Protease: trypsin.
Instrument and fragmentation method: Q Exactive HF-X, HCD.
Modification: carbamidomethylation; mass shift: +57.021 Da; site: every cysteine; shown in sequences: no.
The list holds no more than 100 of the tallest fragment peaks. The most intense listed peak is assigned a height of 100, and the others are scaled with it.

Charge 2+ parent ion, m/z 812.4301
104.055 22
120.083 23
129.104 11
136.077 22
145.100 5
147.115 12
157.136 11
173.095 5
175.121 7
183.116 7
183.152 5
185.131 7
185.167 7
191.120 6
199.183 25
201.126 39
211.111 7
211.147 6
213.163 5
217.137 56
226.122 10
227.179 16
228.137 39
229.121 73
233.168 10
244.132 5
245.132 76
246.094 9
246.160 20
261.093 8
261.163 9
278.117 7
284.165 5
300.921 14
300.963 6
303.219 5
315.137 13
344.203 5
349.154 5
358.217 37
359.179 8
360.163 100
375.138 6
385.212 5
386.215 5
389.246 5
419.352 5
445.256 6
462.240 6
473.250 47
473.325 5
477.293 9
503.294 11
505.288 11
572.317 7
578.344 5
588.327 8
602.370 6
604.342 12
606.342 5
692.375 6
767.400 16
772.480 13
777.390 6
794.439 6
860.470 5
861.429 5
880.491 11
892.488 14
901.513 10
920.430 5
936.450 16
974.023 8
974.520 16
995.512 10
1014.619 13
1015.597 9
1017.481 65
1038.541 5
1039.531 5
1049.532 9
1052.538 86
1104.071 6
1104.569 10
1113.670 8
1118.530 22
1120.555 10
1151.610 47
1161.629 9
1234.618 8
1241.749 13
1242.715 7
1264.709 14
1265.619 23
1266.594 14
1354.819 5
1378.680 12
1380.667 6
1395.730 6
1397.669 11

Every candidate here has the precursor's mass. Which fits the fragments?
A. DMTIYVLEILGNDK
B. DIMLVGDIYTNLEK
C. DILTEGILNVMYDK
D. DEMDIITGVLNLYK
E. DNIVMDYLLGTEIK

B (DIMLVGDIYTNLEK).

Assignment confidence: 0.99
Peaks accounted for: imm(M) 104.06 | y1-H2O 129.10 | imm(Y) 136.08 | y1 147.12 | a2 201.13 | b2-H2O 211.11 | b2 229.12 | int(MLV) 344.20 | b3 360.16 | int(LVGD) 385.21 | y3 389.25 | a4 445.26 | b4 473.25 | y4 503.29 | b5 572.32 | y5 604.34 | y6 767.40 | y7 880.49 | y8 995.51 | y9 1052.54 | y10 1151.61 | y11 1264.71 | y12-NH3 1378.68 | y12 1395.73
Probably mixed in: IIYNAIDEIETAMK (2+, m/z 812.43): b2 227.18 | y6 692.38 | y8 936.45 | y9 1049.53 | y11 1234.62